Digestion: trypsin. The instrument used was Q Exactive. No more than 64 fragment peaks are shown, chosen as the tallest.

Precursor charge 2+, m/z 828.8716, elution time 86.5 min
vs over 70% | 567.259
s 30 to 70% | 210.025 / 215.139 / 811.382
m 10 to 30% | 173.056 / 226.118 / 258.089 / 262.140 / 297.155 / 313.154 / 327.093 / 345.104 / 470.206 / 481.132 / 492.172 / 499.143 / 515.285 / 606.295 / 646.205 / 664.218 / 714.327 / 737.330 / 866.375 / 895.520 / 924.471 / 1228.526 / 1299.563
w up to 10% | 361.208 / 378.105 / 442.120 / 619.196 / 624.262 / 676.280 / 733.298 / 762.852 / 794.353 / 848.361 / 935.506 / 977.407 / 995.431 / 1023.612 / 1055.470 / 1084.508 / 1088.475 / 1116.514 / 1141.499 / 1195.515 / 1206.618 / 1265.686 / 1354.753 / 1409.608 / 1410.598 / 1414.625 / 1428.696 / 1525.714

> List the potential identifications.
- EISDQC(+57.02)LPFPC(+57.02)YK | confident, 98%

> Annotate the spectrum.
y3 470.206, y4 567.259, y5 714.327, y6 811.382, y7 924.471, y8 1084.508, y11 1414.625, y6-NH3 794.353, y9-NH3 1195.515, a2 215.139
Probably mixed in: MPQASFQEMGGMVDK, 2+, precursor 828.36. Ions: y2 262.140, y3 361.208, y6 606.295, y7 737.330, y8 866.375, y10 1141.499